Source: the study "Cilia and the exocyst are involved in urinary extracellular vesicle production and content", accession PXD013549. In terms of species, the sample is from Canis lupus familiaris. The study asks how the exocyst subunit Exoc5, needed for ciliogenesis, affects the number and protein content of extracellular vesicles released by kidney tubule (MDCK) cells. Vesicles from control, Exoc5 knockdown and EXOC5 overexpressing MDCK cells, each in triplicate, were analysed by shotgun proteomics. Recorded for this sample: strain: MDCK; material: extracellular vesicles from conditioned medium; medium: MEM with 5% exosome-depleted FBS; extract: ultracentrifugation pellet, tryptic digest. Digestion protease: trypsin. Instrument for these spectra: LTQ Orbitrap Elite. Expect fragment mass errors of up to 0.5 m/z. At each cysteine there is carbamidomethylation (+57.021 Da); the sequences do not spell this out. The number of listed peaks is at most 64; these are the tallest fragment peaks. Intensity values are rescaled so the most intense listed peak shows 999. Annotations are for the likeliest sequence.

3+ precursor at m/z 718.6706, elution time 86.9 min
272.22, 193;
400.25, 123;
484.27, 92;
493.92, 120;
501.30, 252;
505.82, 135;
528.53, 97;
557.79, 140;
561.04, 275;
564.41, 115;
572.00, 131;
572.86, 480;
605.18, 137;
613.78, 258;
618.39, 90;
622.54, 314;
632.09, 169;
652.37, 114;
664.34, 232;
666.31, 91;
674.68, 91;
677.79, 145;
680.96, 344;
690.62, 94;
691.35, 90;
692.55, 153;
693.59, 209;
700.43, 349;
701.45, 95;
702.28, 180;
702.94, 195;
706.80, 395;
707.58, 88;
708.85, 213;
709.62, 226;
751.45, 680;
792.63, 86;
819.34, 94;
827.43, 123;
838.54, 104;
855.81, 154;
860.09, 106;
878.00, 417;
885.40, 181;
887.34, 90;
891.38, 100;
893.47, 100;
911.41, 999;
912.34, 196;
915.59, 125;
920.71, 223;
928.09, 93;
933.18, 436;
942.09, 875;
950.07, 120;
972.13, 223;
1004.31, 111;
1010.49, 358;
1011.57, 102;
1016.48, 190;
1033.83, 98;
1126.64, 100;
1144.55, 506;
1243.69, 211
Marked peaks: y2 = 272.22, y3 = 400.25, y4-NH3 = 484.27, y4 = 501.30, y8++ = 505.82, b10++ = 572.86, b11++ = 622.54, y5 = 664.34, b12++ = 702.28, y6 = 751.45, b14++ = 827.43, b15++ = 878.00, b8-H2O = 885.40, y7 = 911.41, y7 isotope = 912.34, b16-H2O++ = 933.18, b16++ = 942.09, y8 = 1010.49, y8 isotope = 1011.57, b9 = 1016.48, b10 = 1144.55, b11 = 1243.69
Peptide: ESSLHYADIQVCSYTQPR
Confidence: 90%
Close rivals: none found
Modifications: only the fixed ones; Calculated monoisotopic mass: 2152.9848 Da; Mass error: +2.4 ppm; Backbone bonds with an ion: 8 of 17; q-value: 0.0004; Observed mass: 2152.990 Da; Residues the ladder does not order: E1-I9, P17-R18